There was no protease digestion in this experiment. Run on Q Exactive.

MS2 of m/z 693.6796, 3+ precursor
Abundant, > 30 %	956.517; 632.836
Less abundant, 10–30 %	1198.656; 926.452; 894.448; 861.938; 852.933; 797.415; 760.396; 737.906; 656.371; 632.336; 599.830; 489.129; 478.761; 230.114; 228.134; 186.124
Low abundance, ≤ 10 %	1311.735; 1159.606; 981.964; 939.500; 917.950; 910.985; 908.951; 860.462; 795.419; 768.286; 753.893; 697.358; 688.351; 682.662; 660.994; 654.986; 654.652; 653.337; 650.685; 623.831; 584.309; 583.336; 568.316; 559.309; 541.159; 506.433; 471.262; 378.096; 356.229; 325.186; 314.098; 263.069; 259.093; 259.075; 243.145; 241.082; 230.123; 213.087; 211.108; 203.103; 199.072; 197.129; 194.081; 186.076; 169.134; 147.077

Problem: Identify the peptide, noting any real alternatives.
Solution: {"VQM(ox)DDYLGGKPVQSRELQ": "confident"}

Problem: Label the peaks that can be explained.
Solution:
mz,ion
147.077,y1
632.336,y5
760.396,y6
956.517,y8
478.761,y8²⁺
1198.656,y11
599.830,y11²⁺
1311.735,y12
656.371,y12²⁺
737.906,y13²⁺
795.419,y14²⁺
852.933,y15²⁺
926.452,y16²⁺
228.134,b2
768.286,b6
894.448,y16-CH4SO²⁺
981.964,y17-NH3²⁺
211.108,b2-NH3
169.134,int. PV-CO
186.124,int. GK
197.129,int. PV
243.145,int. GGK
263.069,int. M(ox)D
325.186,int. PVQ
356.229,int. LGGK
378.096,int. M(ox)DD
541.159,int. M(ox)DDY

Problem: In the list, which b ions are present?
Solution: b2 and b6.

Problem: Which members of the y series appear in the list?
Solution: y1, y5, y6, y8, y11, y12, y13, y14, y15 and y16.

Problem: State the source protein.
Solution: Scinderin (Scin, Q60604, Mus musculus), residues 83 to 100.